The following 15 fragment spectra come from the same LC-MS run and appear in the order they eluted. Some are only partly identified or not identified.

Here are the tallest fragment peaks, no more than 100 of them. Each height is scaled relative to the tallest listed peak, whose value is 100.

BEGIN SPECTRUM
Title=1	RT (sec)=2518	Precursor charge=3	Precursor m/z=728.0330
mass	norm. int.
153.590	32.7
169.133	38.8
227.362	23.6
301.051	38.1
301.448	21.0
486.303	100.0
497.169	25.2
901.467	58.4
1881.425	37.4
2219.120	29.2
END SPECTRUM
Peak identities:
486.303,y4
901.467,y8
Candidates, best first:
- KC[Carbamidomethyl]HLNTC[Carbamidomethyl]PVGIATQDPTLR isolated at M+1 | 0.60

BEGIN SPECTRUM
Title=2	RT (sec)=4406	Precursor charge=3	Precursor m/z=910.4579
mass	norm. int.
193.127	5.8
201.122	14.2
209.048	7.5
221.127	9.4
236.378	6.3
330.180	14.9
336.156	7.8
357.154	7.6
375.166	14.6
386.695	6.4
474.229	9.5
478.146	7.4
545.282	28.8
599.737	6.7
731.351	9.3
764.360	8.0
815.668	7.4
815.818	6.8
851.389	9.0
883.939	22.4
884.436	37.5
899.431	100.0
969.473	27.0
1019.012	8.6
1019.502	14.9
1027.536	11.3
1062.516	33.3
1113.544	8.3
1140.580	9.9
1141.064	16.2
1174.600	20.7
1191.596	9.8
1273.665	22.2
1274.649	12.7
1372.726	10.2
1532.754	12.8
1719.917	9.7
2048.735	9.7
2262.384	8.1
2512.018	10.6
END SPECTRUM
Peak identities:
545.282,y4
731.351,y6 +GE
899.431,y8 +PA
1027.536,y9 +K
1174.600,y10 +F
1273.665,y11 +V
1372.726,y12 +V
1532.754,y13 +C[Carbamidomethyl]
883.939,y15++ +PH
969.473,y17++ +GN
1019.012,y18++ +V
1062.516,y19++ +S
1140.580,y21++ +GV
201.122,b2 +LS
1141.064,b22++
330.180,b3-H2O
1019.502,b20-NH3++
336.156,SFT internal
884.436,y15++ isotope
Candidates, best first:
- LSFTGVSVGNPHC[Carbamidomethyl]VVFKPAGEPWSR isolated at M+1 | 0.99
Molecular formula: C124H186N34O34S
Bonds covered: 15 of 24

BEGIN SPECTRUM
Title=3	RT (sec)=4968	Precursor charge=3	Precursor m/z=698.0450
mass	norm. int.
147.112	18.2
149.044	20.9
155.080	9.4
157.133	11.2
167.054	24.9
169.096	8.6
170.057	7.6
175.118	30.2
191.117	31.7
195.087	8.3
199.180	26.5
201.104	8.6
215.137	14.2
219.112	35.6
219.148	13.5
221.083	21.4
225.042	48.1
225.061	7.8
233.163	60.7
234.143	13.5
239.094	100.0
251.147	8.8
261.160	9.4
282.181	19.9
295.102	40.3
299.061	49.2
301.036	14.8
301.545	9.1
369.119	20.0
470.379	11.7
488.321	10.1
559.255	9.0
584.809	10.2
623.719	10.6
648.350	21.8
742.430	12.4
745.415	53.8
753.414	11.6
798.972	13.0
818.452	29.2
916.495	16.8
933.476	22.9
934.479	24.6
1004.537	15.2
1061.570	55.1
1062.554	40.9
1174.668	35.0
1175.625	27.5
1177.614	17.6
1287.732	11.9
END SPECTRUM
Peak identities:
175.118,y1 +R
745.415,y7
1004.537,y9 +MK
1061.570,y10 +G
1174.668,y11 +L
1287.732,y12 +L
261.160,b2 +IF
742.430,y15-NH3++
233.163,a2
Candidates, best first:
- IFGTDGAAALLGMKPTTLASR isolated at M+1 | 0.90
Molecular formula: C92H155N25O28S
Bonds covered: 7 of 20

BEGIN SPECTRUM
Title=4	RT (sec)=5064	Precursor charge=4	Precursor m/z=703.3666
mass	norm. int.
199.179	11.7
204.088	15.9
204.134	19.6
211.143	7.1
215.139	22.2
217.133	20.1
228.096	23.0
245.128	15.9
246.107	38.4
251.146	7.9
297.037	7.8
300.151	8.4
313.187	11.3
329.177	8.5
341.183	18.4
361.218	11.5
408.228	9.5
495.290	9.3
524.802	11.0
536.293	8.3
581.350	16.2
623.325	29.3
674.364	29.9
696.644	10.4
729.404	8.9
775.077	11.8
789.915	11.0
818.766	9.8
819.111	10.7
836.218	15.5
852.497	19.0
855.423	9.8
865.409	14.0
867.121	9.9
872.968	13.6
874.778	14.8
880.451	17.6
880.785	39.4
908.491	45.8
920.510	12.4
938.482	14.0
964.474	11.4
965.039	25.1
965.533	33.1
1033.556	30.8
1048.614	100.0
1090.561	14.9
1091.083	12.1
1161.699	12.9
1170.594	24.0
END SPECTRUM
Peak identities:
674.364,y5
872.968,y15++
908.491,y16++ +A
965.039,y17++ +L
1033.556,y18++ +H
1170.594,y20++ +C[Carbamidomethyl]N
880.451,y23+++ +GEI
938.482,b18++
329.177,y5-NH3++
300.151,GEI internal
880.785,y23+++ isotope
965.533,y17++ isotope
Candidates, best first:
- AVGEIC[Carbamidomethyl]NHLAATRPTAVNLFWAIER isolated at M+1 | 0.90
Molecular formula: C125H197N37O35S
Bonds covered: 8 of 24

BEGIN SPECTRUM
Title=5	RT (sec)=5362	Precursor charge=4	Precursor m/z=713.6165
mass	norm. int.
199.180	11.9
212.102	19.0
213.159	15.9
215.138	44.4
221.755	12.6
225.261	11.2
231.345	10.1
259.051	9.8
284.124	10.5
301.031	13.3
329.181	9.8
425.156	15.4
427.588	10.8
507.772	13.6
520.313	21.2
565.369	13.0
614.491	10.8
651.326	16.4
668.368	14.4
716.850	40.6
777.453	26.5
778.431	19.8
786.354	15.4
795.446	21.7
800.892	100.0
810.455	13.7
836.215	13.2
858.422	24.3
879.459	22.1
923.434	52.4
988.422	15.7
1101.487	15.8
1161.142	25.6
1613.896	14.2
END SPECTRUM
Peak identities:
858.422,y8
507.772,y9++ +R
651.326,y11++ +WT
716.850,y12++ +M
800.892,y14++ +PA
923.434,y17++ +GGM
795.446,b7
565.369,b5-H2O
777.453,b7-H2O
778.431,b7-NH3
215.138,a2
212.102,PN internal
213.159,IV internal
Candidates, best first:
- EIVKLPDPLGGMPAMWTRPNGMQVGR isolated at M+1 | 0.90
Molecular formula: C125H204N36O34S3
Bonds covered: 7 of 25

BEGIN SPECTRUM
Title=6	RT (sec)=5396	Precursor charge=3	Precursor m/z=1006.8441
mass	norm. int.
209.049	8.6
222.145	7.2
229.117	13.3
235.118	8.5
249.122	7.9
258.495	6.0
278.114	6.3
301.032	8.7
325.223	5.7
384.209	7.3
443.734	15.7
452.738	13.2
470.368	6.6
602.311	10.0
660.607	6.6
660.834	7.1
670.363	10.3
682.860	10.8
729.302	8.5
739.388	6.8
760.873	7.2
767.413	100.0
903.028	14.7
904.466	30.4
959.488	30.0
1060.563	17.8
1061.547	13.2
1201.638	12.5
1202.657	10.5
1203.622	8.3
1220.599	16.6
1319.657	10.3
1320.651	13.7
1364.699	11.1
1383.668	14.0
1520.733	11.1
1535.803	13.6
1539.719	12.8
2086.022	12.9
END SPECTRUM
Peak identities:
670.363,y6
767.413,y7 +P
384.209,y7++
904.466,y8 +H
452.738,y8++
1060.563,y10 +GV
1319.657,y13 +GAM
1539.719,y15 +GY
229.117,b2 +LD
1201.638,b10
1364.699,b11 +Y
682.860,b11++
739.388,b12++ +I
235.118,HP internal
278.114,GYG internal
1320.651,y13 isotope
Candidates, best first:
- LDAC[Carbamidomethyl]YIRPLVYIGYGAMGVHPGNNPIR isolated at M+2 | 0.90
Molecular formula: C136H210N38O36S2
Bonds covered: 9 of 26

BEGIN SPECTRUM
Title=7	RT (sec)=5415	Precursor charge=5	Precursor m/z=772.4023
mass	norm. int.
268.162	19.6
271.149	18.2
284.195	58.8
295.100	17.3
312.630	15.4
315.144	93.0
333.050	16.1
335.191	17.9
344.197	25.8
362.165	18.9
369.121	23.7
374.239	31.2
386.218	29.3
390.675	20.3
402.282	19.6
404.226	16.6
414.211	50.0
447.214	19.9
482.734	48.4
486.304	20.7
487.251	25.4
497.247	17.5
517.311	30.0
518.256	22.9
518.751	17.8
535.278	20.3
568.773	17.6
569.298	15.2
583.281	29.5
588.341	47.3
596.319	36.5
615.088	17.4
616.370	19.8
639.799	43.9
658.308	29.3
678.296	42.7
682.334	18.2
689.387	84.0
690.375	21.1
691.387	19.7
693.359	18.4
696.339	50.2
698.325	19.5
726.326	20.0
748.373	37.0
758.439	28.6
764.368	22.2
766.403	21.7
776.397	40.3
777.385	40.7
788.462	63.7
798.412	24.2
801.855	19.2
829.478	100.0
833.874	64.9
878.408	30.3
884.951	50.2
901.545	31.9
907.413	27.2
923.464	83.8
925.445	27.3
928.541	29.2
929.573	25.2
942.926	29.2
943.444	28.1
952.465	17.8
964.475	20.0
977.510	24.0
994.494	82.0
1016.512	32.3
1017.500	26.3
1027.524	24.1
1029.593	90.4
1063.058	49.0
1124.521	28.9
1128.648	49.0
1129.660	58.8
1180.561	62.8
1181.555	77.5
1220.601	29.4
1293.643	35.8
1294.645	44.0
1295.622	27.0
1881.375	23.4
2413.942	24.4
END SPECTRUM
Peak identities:
402.282,y3 +KVR
517.311,y4 +D
616.370,y5 +V
764.368,y13++
884.951,y16++ +GLA
1027.524,y19++ +TAL
1063.058,y20++ +A
312.630,b5++
362.165,b6++ +V
390.675,b7++ +G
447.214,b8++ +L
964.475,b9 +A
482.734,b9++
518.256,b10++ +A
639.799,b12++ +EN
696.339,b13++ +L
535.278,b15+++ +VL
1017.500,b10-H2O
Candidates, best first:
- HAYHDVGLAAENLVLQATALGLASHQMAGYHVDKVR isolated at M+2 | 0.90
Molecular formula: C170H267N51O50S
Bonds covered: 16 of 35

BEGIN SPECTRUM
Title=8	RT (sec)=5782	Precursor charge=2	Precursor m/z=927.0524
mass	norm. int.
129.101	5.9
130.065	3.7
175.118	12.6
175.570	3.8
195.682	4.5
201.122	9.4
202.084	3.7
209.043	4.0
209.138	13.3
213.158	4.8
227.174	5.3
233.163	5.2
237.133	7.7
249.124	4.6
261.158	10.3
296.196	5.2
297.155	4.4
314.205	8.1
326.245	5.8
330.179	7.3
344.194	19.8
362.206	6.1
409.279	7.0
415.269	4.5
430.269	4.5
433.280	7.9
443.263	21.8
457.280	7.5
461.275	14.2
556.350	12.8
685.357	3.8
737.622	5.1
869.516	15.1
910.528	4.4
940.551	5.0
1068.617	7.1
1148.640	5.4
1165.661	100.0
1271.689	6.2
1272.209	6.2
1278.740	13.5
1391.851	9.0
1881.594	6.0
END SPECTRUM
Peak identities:
175.118,y1 +R
869.516,y8
940.551,y9 +A
1068.617,y11 +GA
1165.661,y12 +P
1278.740,y13 +L
261.158,b2 +LF
362.206,b3 +T
461.275,b4 +V
1148.640,y12-NH3
344.194,b3-H2O
443.263,b4-H2O
556.350,b5-H2O
233.163,a2
433.280,a4
201.122,TV internal
213.158,VI internal
227.174,IL internal
249.124,FT internal
296.196,TVI-H2O internal
297.155,PGAA internal
314.205,TVI internal
326.245,VIL internal
Candidates, best first:
- LFTVILPGAAPTIVNGLR isolated at M+1 | 0.99
Molecular formula: C87H146N22O22
Bonds covered: 9 of 17

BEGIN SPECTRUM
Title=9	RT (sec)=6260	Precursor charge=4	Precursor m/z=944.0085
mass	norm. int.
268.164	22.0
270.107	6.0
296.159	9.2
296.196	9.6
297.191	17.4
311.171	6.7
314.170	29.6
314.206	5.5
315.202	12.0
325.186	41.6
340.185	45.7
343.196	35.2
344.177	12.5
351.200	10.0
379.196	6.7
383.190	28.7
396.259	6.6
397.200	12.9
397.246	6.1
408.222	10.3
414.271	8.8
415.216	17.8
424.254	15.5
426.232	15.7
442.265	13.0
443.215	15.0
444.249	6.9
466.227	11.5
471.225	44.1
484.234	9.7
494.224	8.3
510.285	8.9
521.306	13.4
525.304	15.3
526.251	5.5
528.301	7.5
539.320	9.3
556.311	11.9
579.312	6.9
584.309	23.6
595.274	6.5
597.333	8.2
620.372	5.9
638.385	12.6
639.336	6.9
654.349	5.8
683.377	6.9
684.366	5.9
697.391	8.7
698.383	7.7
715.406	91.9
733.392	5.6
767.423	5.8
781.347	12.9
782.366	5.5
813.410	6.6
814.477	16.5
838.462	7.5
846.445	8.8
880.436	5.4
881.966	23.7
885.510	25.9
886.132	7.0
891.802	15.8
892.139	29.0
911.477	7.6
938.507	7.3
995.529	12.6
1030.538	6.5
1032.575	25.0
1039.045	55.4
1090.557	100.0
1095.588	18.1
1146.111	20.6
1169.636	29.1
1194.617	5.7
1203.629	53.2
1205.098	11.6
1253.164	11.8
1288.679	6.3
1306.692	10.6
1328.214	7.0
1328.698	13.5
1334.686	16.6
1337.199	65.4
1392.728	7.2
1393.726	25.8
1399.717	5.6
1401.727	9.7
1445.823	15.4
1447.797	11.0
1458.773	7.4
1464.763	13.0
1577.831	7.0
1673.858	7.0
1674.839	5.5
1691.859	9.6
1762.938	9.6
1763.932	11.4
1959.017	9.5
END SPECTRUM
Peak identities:
715.406,y6
814.477,y7 +V
885.510,y8 +A
1032.575,y9 +F
1169.636,y10 +H
1306.692,y11 +H
1393.726,y12 +S
1464.763,y13 +A
1577.831,y14 +L
846.445,y15++ +N
1762.938,y16 +A
881.966,y16++
938.507,y17++ +I
995.529,y18++ +N
1039.045,y19++ +S
1095.588,y20++ +I
1146.111,y21++ +T
1203.629,y22++ +D
1253.164,y23++ +V
1288.679,y24++ +A
1337.199,y25++ +P
891.802,y25+++
1401.727,y26++ +E
343.196,b4
442.265,b5 +V
697.391,y6-H2O
698.383,y6-NH3
1673.858,y15-H2O
1030.538,y19-NH3++
1194.617,y22-H2O++
1328.698,y25-NH3++
1392.728,y26-H2O++
325.186,b4-H2O
424.254,b5-H2O
525.304,b6-H2O
638.385,b7-H2O
767.423,b8-H2O
838.462,b9-H2O
1763.932,b18-H2O
315.202,a4
414.271,a5
268.164,PAV internal
296.159,IEA-H2O internal
296.196,TLV-H2O internal
314.170,IEA internal
314.206,TLV internal
340.185,LEP internal
344.177,TIE internal
383.190,PAVD internal
415.216,TIEA internal
484.234,PAVDT internal
892.139,y25+++ isotope
Candidates, best first:
- GATLVTIEALEPAVDTISNIANLASHHFAVPTTQLR isolated at M+2 | 0.99
Molecular formula: C167H272N46O53
Bonds covered: 23 of 35

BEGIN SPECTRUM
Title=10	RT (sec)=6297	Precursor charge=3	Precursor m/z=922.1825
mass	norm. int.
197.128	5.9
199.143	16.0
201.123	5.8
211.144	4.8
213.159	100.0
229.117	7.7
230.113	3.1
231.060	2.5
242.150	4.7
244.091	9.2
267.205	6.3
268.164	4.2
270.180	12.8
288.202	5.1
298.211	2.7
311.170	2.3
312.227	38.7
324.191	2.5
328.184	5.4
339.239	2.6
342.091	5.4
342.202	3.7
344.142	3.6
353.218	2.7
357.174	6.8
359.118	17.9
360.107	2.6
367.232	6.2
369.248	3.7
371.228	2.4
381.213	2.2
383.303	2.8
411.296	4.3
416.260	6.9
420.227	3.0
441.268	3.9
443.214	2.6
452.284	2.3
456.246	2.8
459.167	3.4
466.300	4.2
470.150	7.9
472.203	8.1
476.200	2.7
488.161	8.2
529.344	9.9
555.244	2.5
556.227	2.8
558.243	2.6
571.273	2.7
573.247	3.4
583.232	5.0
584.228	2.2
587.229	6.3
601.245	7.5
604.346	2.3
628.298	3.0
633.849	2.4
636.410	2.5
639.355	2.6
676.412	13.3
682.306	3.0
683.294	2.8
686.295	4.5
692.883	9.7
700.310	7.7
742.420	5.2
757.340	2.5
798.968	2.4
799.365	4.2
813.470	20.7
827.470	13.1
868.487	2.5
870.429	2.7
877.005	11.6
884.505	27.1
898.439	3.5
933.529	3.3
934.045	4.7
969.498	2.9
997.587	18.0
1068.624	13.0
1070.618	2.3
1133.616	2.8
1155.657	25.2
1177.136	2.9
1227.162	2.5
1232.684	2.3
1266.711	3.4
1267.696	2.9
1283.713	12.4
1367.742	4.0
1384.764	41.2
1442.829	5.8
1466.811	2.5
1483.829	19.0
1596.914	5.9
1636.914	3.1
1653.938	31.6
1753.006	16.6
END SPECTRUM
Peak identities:
288.202,y2 +LR
416.260,y3 +Q
529.344,y4 +L
676.412,y5 +F
813.470,y6 +H
884.505,y7 +A
997.587,y8 +I
1068.624,y9 +A
1155.657,y10 +S
1283.713,y11 +Q
1384.764,y12 +T
692.883,y12++
1483.829,y13 +V
742.420,y13++
1596.914,y14 +L
798.968,y14++
1653.938,y15 +G
827.470,y15++
1753.006,y16 +V
877.005,y16++
213.159,b2 +LV
312.227,b3 +V
411.296,b4 +V
898.439,b8
633.849,y11-NH3++
1367.742,y12-NH3
1466.811,y13-NH3
1636.914,y15-NH3
868.487,y16-NH3++
383.303,a4
199.143,VV internal
201.123,VT internal
229.117,VE internal
230.113,TQ internal
231.060,DD internal
242.150,QI internal
244.091,DQ internal
270.180,IVG internal
298.211,VVV internal
328.184,VVE internal
344.142,VED internal
357.174,DQI internal
359.118,DDQ internal
369.248,VGLV internal
371.228,GLVT internal
443.214,VVED internal
456.246,DQIV internal
459.167,VEDD internal
472.203,DDQI internal
488.161,EDDQ internal
Candidates, best first:
- LVVVEDDQIVGLVTQSAIAHFLQLR isolated at M+1 | 0.99
Molecular formula: C125H207N33O37
Bonds covered: 19 of 24

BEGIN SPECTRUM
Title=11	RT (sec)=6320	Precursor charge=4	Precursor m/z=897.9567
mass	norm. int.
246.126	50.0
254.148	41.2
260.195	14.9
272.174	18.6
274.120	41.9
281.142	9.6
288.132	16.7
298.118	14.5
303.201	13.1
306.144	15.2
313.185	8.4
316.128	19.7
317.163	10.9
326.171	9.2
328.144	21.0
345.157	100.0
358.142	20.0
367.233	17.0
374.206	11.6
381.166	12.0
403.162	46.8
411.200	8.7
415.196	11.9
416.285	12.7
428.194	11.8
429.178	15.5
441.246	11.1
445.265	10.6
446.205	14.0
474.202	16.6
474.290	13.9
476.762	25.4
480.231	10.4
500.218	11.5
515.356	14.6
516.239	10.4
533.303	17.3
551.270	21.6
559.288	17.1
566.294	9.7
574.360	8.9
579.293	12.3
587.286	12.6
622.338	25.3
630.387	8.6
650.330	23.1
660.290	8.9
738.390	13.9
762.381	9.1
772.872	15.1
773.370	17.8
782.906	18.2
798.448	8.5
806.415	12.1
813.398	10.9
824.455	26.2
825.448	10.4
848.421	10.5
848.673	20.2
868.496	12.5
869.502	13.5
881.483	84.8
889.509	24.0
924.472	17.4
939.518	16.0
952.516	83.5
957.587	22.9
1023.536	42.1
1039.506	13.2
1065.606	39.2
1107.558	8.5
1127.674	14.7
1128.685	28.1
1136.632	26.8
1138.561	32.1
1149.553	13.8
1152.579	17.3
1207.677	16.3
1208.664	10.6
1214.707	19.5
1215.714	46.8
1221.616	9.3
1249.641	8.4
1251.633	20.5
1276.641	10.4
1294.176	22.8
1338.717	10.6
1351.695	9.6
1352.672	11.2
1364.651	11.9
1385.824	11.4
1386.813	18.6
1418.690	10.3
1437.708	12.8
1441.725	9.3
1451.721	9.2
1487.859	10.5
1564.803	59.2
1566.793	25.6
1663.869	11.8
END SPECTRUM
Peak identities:
303.201,y3 +GVK
416.285,y4 +L
515.356,y5 +V
630.387,y6 +D
824.455,y8 +GH
881.483,y9 +G
441.246,y9++
952.516,y10 +A
476.762,y10++
1065.606,y11 +L
533.303,y11++
1136.632,y12 +A
1207.677,y13 +A
1338.717,y14 +M
1564.803,y16 +PE
782.906,y16++
1663.869,y17 +V
1107.558,y22++
1294.176,y25++ +PLY
1351.695,y26++ +D
345.157,b3 +LAC[Carbamidomethyl]
587.286,b5 +LE
773.370,b6 +W
317.163,a3
559.288,a5
274.120,MAA internal
313.185,ALAG internal
326.171,LDP internal
358.142,PEM internal
374.206,PLY internal
381.166,GHW internal
403.162,C[Carbamidomethyl]LE internal
415.196,WLD internal
429.178,PEMA internal
474.202,AC[Carbamidomethyl]LE internal
480.231,GHWV internal
500.218,PEMAA internal
Candidates, best first:
- LAC[Carbamidomethyl]LEWLDPLYVAGHWVPEMAALAGGHDVLGVK isolated at M+1 | 0.98
Molecular formula: C166H251N41O44S2
Bonds covered: 19 of 32

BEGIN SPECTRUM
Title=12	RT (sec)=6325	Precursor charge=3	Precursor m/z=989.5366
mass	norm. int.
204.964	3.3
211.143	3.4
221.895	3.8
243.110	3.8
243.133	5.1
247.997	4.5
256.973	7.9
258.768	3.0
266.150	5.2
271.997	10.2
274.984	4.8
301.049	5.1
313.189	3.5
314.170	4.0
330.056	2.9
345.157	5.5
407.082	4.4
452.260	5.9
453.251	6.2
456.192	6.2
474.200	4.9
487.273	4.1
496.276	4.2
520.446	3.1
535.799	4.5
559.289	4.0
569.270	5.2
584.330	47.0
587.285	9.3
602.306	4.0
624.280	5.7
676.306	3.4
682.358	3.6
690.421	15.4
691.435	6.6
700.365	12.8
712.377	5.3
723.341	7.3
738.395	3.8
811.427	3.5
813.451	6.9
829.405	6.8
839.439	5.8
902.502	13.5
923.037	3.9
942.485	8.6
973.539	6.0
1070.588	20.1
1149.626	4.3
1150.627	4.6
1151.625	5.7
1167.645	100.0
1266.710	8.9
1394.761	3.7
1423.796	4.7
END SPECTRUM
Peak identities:
690.421,y6
902.502,y8 +PD
973.539,y9 +A
487.273,y9++
1070.588,y10 +P
535.799,y10++
1167.645,y11 +P
584.330,y11++
1266.710,y12 +V
243.133,b2 +EL
314.170,b3 +A
474.200,b4 +C[Carbamidomethyl]
587.285,b5 +I
700.365,b6 +I
813.451,b7 +L
942.485,b8 +E
1149.626,y11-H2O
1150.627,y11-NH3
456.192,b4-H2O
569.270,b5-H2O
682.358,b6-H2O
559.289,a5
211.143,PI internal
243.110,AGN internal
266.150,PPA internal
345.157,LAC[Carbamidomethyl] internal
1151.625,y11-NH3 isotope
Candidates, best first:
- ELAC[Carbamidomethyl]IILEPIAGNM[Oxidation]GVVPPAPDFLAALR isolated at M+3 | 0.85
Molecular formula: C134H219N33O38S2
Bonds covered: 13 of 27

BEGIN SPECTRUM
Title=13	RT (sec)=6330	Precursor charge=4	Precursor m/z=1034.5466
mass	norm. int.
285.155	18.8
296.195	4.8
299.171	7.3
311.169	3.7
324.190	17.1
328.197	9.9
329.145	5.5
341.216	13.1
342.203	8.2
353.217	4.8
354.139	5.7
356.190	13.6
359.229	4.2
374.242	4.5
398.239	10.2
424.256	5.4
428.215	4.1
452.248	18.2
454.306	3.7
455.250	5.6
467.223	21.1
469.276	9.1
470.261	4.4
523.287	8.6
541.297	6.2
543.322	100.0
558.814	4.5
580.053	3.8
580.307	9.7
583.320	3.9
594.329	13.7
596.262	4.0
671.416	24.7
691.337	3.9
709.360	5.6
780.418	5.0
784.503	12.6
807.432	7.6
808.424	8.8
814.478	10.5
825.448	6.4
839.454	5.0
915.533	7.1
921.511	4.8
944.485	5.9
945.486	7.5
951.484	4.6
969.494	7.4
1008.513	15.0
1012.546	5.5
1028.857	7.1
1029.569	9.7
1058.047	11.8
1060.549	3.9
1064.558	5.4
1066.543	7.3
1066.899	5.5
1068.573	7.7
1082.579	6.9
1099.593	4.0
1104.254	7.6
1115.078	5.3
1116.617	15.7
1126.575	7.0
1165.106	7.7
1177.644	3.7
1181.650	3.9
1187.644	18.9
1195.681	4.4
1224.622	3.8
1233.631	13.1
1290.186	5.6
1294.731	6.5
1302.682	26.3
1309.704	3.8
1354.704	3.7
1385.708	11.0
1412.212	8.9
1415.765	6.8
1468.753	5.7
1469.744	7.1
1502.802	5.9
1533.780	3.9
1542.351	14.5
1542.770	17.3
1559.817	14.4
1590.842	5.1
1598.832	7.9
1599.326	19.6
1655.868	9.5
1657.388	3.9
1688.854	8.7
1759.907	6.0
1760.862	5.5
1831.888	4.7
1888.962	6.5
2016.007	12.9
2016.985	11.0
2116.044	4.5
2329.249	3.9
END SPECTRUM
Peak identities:
543.322,y5
671.416,y6 +K
784.503,y7 +L
915.533,y8 +M
1029.569,y9 +N
1116.617,y10 +S
558.814,y10++
1187.644,y11 +A
594.329,y11++
1302.682,y12 +D
1415.765,y13 +I
1502.802,y14 +S
1559.817,y15 +G
780.418,y15++
1688.854,y16 +E
1759.907,y17 +A
944.485,y19++ +GA
2016.007,y21 +GA
1008.513,y21++
1058.047,y22++ +V
2329.249,y24 +TL
1165.106,y24++
1233.631,y25++ +H
1290.186,y26++ +L
1354.704,y27++ +E
1412.212,y28++ +D
1468.753,y29++ +I
1598.832,y31++ +IF
342.203,b3 +EIV
470.261,b4 +Q
541.297,b5 +A
825.448,b8 +GNI
1012.546,y9-NH3
1099.593,y10-NH3
1542.770,y15-NH3
1224.622,y25-H2O++
1533.780,y30-NH3++
324.190,b3-H2O
452.248,b4-H2O
523.287,b5-H2O
580.307,b6-H2O
807.432,b8-H2O
808.424,b8-NH3
921.511,b9-NH3
1181.650,b11-NH3
1294.731,b12-NH3
945.486,b17-NH3++
285.155,GNI internal
299.171,VQA internal
329.145,GAAE internal
341.216,IVQ internal
356.190,VQAG internal
374.242,IIF internal
398.239,GNII internal
1599.326,y31++ isotope
Candidates, best first:
- EIVQAGNIIIFIDELHTLVGAGAAEGSIDASNMLKPALSR isolated at M+1 | 0.95
Molecular formula: C182H301N49O58S
Bonds covered: 27 of 39

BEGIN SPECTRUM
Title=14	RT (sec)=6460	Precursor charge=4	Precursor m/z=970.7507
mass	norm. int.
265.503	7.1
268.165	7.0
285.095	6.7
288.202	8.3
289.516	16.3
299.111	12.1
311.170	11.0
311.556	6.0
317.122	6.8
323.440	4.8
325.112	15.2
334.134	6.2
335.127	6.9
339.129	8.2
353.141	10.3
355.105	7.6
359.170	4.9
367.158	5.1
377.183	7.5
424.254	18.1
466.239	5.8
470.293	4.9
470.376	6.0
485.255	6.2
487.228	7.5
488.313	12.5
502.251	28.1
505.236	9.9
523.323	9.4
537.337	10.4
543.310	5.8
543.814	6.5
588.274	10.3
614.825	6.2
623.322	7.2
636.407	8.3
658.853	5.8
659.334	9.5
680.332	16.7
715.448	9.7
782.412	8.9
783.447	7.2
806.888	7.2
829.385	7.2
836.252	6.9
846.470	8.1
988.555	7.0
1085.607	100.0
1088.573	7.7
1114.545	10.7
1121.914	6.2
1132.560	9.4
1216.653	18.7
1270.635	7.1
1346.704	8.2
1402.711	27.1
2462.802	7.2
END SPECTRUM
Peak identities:
288.202,y2 +LR
488.313,y4 +SL
715.448,y6 +QV
846.470,y7 +M
988.555,y9 +AA
1085.607,y10 +P
543.310,y10++
1216.653,y11 +M
1402.711,y13 +GE
377.183,b4
505.236,b6 +GA
1132.560,b13
359.170,b4-H2O
487.228,b6-H2O
588.274,b7-H2O
1114.545,b13-H2O
268.165,PGL internal
523.323,PGLIAA internal
543.814,y10++ isotope
Candidates, best first:
- GAFTGATASTPGLIAAAAGGTLFLDELGEMPAAMQVSLLR isolated at M+3 | 0.90
Molecular formula: C171H278N44O54S2
Bonds covered: 11 of 39

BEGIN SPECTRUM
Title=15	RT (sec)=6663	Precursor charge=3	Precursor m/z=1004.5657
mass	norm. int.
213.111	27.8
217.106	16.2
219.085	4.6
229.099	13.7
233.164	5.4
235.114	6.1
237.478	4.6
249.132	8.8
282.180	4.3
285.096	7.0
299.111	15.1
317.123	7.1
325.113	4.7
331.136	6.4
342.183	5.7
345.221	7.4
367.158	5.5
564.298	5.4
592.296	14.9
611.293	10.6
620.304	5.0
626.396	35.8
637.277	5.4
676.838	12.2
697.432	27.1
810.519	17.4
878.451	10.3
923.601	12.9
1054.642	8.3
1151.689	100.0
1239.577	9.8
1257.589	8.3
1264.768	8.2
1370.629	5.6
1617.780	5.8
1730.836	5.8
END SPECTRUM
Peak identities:
345.221,y3 +LGR
626.396,y6 +PAI
697.432,y7 +A
810.519,y8 +L
923.601,y9 +L
1054.642,y10 +M
1151.689,y11 +P
1264.768,y12 +L
592.296,b5
564.298,a5
229.099,PM internal
282.180,LAP internal
342.183,LPM internal
Candidates, best first:
- VLTDYP[Oxidation]APDPTSLVFLLPMLLAPAILGR isolated at M+2 | 0.30
- VLTDYPAP[Oxidation]DPTSLVFLLPMLLAPAILGR isolated at M+2 | 0.30
- VLTDYPAPDP[Oxidation]TSLVFLLPMLLAPAILGR isolated at M+2 | 0.30

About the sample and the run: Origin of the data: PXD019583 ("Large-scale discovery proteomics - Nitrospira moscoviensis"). The biological source of the sample is Nitrospira moscoviensis. Sample details: run type: fraction series; strain: M-1; genome: NZ_CP011801.1; material: cells; medium: NOB mineral salts medium with nitrite; setting: membrane bioreactor, steady state; extract: soluble protein fraction, high pH reversed-phase fractionated; fraction: high pH fraction 8. The peptides result from digestion with trypsin. Mass spectrometer: Q Exactive.